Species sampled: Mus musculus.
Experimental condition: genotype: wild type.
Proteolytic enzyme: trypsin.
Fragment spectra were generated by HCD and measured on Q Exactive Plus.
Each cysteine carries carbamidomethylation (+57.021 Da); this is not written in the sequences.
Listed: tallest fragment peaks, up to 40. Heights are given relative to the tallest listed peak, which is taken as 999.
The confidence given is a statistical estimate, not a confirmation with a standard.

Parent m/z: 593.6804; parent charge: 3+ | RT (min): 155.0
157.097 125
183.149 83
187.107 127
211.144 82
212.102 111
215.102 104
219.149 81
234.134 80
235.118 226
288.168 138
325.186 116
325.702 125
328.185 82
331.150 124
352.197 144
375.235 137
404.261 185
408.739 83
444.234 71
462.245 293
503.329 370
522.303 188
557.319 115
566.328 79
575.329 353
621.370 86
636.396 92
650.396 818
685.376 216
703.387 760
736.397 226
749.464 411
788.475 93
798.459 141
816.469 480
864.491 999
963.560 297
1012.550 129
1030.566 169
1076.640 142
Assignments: 864.491 [y7] | 650.396 [y5] | 703.387 [b6] | 816.469 [b7] | 749.464 [y6] | 503.329 [y4] | 575.329 [b5] | 963.560 [y8] | 462.245 [b4] | 235.118 [b2] | 685.376 [b6-H2O] | 404.261 [y3] | 1030.566 [b9] | 352.197 [b6²⁺] | 1076.640 [y9] | 798.459 [b7-H2O] | 288.168 [b5²⁺] | 375.235 [y6²⁺] | 1012.550 [b9-H2O] | 187.107 [VD-CO internal] | 325.702 [y5²⁺] | 331.150 [b3-H2O] | 325.186 [PNI internal] | 557.319 [b5-H2O] | 212.102 [PN internal] | 215.102 [VD internal] | 788.475 [a7] | 408.739 [b7²⁺] | 328.185 [LVD internal] | 566.328 [PNILQ internal] | 444.234 [b4-H2O]
Proposed peptide: HPNILQLVDVFVTRK
Est. probability: 0.99
Calculated monoisotopic mass: 1778.0203 Da; Bond coverage: 10 of 14; Taxon: Mus musculus; Precursor neutral mass: 1778.019 Da